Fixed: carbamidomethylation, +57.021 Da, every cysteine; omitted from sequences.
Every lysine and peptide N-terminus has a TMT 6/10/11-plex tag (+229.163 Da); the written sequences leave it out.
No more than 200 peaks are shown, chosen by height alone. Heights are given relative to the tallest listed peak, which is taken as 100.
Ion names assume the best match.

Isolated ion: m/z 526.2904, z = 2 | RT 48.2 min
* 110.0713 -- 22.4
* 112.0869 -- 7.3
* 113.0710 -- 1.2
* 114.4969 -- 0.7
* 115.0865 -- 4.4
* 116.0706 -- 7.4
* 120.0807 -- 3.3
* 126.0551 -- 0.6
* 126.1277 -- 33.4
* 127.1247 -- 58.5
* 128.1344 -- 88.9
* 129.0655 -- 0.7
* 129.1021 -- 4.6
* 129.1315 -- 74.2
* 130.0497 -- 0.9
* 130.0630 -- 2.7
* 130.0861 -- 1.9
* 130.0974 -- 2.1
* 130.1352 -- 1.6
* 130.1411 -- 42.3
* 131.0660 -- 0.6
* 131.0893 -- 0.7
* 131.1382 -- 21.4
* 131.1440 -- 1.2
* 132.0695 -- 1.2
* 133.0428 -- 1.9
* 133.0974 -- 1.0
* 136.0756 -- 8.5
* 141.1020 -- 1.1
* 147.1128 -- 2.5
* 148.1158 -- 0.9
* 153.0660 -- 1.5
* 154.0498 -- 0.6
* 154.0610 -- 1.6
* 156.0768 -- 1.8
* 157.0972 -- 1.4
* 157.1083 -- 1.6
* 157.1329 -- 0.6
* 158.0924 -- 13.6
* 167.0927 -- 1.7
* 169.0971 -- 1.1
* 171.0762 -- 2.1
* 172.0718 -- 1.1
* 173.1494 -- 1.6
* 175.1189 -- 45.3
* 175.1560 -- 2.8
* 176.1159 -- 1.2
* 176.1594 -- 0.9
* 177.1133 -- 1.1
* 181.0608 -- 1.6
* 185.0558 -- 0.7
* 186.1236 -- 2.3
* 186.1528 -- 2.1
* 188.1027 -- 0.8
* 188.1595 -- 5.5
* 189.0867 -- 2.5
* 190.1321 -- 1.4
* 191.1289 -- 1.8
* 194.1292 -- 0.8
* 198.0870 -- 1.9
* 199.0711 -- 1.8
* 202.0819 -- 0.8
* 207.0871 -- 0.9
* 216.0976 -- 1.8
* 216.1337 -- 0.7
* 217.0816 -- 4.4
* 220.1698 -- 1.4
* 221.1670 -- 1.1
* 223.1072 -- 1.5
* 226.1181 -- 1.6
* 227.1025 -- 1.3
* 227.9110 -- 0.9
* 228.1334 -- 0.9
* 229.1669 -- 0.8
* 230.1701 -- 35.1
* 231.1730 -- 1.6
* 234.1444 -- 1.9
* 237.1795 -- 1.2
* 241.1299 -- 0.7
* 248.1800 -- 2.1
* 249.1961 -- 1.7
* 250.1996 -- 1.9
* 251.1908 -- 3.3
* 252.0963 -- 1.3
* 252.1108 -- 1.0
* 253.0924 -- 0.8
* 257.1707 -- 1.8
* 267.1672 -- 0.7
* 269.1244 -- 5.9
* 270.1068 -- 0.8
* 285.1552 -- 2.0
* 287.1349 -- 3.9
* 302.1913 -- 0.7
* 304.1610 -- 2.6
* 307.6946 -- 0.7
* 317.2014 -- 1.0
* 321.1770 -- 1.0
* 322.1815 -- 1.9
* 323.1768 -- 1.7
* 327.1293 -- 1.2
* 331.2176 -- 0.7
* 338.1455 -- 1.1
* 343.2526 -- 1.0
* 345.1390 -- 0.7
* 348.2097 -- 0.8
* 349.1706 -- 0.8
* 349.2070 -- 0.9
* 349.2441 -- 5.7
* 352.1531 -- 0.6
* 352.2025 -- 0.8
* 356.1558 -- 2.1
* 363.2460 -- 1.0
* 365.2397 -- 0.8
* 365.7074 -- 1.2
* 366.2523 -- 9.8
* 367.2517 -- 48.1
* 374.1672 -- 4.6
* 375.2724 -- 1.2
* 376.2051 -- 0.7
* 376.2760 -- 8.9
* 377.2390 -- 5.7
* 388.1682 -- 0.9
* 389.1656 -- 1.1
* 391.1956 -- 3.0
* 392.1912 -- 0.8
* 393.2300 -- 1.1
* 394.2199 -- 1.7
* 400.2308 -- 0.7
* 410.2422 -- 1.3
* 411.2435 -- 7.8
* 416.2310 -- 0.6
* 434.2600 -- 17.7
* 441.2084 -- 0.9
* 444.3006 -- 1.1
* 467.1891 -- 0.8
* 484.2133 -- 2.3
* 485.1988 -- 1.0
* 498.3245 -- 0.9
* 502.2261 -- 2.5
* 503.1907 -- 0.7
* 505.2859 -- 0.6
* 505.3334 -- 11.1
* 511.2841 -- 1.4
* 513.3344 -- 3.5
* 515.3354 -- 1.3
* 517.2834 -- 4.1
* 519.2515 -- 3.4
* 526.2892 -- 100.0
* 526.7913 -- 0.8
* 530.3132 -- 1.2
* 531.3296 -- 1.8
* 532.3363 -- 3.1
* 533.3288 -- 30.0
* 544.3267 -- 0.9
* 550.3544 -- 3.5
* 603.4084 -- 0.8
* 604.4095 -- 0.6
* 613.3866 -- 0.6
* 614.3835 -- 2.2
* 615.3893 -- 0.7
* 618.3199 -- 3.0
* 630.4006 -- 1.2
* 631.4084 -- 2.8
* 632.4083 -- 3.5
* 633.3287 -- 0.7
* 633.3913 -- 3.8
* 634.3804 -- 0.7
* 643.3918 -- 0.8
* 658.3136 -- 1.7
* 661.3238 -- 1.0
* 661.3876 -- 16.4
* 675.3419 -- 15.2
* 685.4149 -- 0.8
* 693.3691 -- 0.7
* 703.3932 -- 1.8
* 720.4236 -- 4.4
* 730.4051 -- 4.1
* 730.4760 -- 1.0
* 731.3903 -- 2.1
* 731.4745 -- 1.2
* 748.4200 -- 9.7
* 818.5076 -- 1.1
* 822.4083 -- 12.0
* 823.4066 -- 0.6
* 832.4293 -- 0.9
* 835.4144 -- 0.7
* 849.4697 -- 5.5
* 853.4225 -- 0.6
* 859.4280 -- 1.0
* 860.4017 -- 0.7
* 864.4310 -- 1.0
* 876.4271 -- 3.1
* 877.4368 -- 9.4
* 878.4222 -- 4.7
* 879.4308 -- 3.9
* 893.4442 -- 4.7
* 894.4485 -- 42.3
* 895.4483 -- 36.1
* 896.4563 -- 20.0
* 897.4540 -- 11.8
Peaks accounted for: {"175.1189": "y1 +R", "304.1610": "y2 +E", "391.1956": "y3 +S", "519.2515": "y4 +Q", "618.3199": "y5 +V", "675.3419": "y6 +G", "377.2390": "b1 +F", "434.2600": "b2 +G", "533.3288": "b3 +V", "661.3876": "b4 +Q", "748.4200": "b5 +S", "157.1083": "y1-H2O", "158.0924": "y1-NH3", "287.1349": "y2-NH3", "374.1672": "y3-NH3", "502.2261": "y4-NH3", "658.3136": "y6-NH3", "730.4051": "b5-H2O", "731.3903": "b5-NH3", "349.2441": "a1", "505.3334": "a3", "633.3913": "a4", "720.4236": "a5", "517.2834": "precursor-H2O++", "526.2892": "precursor++", "285.1552": "internal-GVQ", "327.1293": "internal-QSE-H2O", "345.1390": "internal-QSE", "112.0869": "imm R-NH3", "120.0807": "imm F", "230.1701": "intact tag", "126.1277": "tag reporter", "127.1247": "tag reporter", "128.1344": "tag reporter", "129.1315": "tag reporter", "130.1352": "tag reporter", "130.1411": "tag reporter", "131.1382": "tag reporter", "131.1440": "tag reporter", "231.1730": "intact tag 13C", "526.7913": "precursor++ 13C"}
Proposed peptide: FGVQSER
Posterior probability: 0.99
Chemical formula: C43[13C]4H75N12[15N]O14 | Theoretical neutral mass: 1050.5661 Da | Precursor error: +0.1 ppm | Matched intensity: 60%

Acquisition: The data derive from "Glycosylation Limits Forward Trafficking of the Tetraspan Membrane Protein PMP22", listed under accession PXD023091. Source species: Homo sapiens. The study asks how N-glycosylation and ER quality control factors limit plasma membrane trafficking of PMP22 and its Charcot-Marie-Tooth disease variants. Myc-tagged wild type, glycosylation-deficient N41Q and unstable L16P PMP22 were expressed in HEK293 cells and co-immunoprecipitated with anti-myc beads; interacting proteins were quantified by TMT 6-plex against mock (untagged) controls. Experimental condition: strain: HEK293; material: cell lysate; treatment: anti-myc co-immunoprecipitation (PMP22 bait); extract: anti-myc immunoprecipitate; method: TMT 6-plex, MudPIT LC-MS/MS. Proteolytic enzyme: trypsin. The fragmentation method was HCD.